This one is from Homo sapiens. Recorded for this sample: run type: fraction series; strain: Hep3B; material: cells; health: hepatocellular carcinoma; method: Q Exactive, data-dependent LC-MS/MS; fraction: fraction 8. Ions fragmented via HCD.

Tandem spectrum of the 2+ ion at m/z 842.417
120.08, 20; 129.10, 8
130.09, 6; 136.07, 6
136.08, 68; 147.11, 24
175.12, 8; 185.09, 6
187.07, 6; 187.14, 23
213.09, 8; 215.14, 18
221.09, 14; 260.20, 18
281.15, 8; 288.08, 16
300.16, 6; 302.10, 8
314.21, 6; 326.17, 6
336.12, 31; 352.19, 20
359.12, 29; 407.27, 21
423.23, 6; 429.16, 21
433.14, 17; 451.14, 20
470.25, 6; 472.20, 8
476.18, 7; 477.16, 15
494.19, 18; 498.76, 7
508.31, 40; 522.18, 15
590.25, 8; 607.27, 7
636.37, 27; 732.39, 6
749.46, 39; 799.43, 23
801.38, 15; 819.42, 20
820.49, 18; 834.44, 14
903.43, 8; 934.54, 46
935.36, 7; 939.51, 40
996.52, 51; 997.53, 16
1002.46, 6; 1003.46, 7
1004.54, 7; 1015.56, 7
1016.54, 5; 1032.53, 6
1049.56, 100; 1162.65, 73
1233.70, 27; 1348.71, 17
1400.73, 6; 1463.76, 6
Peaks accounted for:
120.08 imm. F
129.10 y1-H2O
130.09 y1-NH3
136.08 imm. Y
147.11 y1
187.07 internal DA
221.09 b2
260.20 y2
288.08 internal GDD
300.16 internal DAL
302.10 internal DDA
336.12 b3
359.12 internal GDDA
407.27 y3
433.14 b4-H2O
451.14 b4
494.19 a5
508.31 y4
522.18 b5
636.37 y5
749.46 y6
820.49 y7
934.54 y8
1032.53 y9-NH3
1049.56 y9
1162.65 y10
1233.70 y11
1348.71 y12
1463.76 y13
First choice: YGDDALDNALQTFIK
P(correct): 0.99
PTMs: none; Molecular formula: C75H114N18O26; Theoretical neutral mass: 1682.8152 Da; Explained intensity: 63%; Organism: Homo sapiens